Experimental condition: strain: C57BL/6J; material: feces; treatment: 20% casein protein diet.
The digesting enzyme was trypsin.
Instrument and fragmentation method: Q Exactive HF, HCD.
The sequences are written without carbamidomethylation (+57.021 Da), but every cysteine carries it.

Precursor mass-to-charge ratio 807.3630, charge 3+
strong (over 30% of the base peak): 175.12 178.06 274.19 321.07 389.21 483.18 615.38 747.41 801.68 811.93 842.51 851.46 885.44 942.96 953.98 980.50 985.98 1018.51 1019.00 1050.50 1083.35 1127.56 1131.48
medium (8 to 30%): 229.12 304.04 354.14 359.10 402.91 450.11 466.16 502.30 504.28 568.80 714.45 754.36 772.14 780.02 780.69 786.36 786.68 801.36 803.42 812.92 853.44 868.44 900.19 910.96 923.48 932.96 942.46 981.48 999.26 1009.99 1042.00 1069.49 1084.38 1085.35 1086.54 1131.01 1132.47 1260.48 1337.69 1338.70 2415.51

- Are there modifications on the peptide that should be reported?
  Yes - oxidation on M6.

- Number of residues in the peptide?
  It has 19 residues.

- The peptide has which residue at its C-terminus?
  R, that is, arginine.

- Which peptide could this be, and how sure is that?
  CCESNM(+15.99)EPLFEGYIETLRR
How sure: 0.99
Other contenders: none in contention

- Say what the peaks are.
  175.12 y(1) +R, 504.28 y(8)(2+), 568.80 y(9)(2+) +E, 747.41 y(12)(2+) +PLF, 811.93 y(13)(2+) +E, 885.44 y(14)(2+) +M(+15.99), 942.46 y(15)(2+) +N, 985.98 y(16)(2+) +S, 1050.50 y(17)(2+) +E, 321.07 b(2) +CC, 450.11 b(3) +E, 803.42 y(13)-17(2+), 853.44 y(14)-64(2+), 953.98 y(16)-64(2+), 1018.51 y(17)-64(2+), 1042.00 y(17)-17(2+), 801.36 precursor-18(3+), 801.68 precursor-17(3+), 942.96 y(15)(2+) M+1

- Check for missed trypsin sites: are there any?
  Uncut after R18; total 1.

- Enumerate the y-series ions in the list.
  y1, y8, y9, y12, y13, y14, y15, y16 and y17.

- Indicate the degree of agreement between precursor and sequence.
  Computed m/z 807.3608, giving +2.7 ppm error.